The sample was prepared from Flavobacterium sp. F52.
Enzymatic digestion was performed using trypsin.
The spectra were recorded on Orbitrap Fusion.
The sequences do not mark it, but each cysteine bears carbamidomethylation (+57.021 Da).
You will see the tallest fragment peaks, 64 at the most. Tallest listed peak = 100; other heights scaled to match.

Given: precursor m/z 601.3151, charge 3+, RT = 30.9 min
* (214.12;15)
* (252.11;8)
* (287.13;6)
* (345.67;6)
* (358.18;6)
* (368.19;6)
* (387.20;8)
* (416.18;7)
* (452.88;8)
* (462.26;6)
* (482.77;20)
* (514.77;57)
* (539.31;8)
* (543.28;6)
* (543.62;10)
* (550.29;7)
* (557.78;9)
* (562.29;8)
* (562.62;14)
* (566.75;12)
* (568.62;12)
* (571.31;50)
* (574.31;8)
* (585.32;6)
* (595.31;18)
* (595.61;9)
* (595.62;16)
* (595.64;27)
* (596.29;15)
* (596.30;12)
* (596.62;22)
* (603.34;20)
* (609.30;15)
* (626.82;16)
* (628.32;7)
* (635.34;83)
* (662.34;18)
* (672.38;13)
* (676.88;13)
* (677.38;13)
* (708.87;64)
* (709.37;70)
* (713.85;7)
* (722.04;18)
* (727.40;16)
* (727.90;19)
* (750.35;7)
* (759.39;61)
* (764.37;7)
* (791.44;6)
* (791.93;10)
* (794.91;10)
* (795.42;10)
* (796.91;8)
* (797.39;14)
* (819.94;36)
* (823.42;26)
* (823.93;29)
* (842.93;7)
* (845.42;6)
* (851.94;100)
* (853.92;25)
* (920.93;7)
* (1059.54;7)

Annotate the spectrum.
387.20 y3 +PDR | 514.77 y8 2+ | 571.31 y9 2+ +I | 635.34 y10 2+ +Q | 708.87 y11 2+ +F | 759.39 y12 2+ +T | 794.91 y13 2+ +A | 823.42 y14 2+ +G | 851.94 y15 2+ +G | 214.12 b3 +VGG | 482.77 y8-CH4SO 2+ | 539.31 y9-CH4SO 2+ | 603.34 y10-CH4SO 2+ | 626.82 y10-NH3 2+ | 676.88 y11-CH4SO 2+ | 727.40 y12-CH4SO 2+ | 819.94 y15-CH4SO 2+ | 842.93 y15-H2O 2+ | 368.19 b5-H2O | 595.31 prec-H2O 3+ | 595.64 prec-NH3 3+ | 287.13 internal-GGAT | 358.18 internal-IPM[+15.9949] | 677.38 y11-CH4SO 2+ 13C | 709.37 y11 2+ 13C | 727.90 y12-CH4SO 2+ 13C | 823.93 y14 2+ 13C

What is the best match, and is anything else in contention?
VGGATFQIPM[+15.9949]QIRPDR
ID confidence: secure

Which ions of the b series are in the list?
b3.